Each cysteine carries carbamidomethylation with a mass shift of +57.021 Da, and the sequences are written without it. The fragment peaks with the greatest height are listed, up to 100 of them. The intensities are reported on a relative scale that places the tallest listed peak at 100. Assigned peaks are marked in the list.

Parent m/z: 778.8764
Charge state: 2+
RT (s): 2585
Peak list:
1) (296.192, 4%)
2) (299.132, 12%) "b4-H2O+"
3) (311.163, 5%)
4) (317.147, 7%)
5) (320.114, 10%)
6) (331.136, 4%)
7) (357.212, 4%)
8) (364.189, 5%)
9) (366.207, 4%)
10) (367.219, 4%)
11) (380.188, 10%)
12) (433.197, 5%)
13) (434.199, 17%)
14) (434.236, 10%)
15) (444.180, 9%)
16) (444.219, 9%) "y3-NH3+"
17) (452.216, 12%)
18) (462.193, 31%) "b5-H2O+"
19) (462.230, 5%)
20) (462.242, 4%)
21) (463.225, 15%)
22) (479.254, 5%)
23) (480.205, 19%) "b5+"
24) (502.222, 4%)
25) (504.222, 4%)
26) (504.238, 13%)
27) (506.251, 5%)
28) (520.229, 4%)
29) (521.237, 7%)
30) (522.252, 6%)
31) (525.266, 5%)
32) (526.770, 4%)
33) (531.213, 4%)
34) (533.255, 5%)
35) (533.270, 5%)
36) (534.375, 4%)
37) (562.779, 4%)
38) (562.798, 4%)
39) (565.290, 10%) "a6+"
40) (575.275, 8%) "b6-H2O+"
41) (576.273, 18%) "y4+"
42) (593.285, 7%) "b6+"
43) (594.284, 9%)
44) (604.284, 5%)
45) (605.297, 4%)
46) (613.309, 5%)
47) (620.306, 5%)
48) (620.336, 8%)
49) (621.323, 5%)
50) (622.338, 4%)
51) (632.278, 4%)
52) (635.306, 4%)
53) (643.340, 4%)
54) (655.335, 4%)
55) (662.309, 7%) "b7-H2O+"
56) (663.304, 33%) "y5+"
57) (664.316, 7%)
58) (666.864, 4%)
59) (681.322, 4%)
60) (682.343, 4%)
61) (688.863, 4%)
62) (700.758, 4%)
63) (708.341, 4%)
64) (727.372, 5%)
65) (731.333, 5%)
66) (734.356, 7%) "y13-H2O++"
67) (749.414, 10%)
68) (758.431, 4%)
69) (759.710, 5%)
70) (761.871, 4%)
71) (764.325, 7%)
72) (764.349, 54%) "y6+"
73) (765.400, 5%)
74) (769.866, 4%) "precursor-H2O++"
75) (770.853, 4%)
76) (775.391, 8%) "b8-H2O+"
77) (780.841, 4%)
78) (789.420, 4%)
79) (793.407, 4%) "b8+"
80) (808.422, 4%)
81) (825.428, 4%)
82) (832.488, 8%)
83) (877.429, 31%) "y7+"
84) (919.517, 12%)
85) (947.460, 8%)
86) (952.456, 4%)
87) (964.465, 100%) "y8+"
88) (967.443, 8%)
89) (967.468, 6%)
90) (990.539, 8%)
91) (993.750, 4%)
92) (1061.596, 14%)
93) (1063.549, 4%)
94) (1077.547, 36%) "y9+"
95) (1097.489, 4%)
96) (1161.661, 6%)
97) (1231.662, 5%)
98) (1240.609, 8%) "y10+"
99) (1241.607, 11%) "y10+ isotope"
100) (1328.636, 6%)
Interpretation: AASSYLSLTSDQWK
Confidence in the match: high, 99%
Molecular formula: C69H105N17O24
Precursor mass error: -8.7 ppm
Explained intensity: 47%
Backbone bonds with an ion: 7 of 13
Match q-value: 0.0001
Peptide ends: one end was not made by the enzyme
Order taken from the database: A1-S4, D11-K14

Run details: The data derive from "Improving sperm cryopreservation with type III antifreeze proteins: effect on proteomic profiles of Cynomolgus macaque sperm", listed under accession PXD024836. Recorded for this sample: organism: Macaca fascicularis; material: sperm. Proteolytic enzyme: trypsin. Acquired on timsTOF Pro.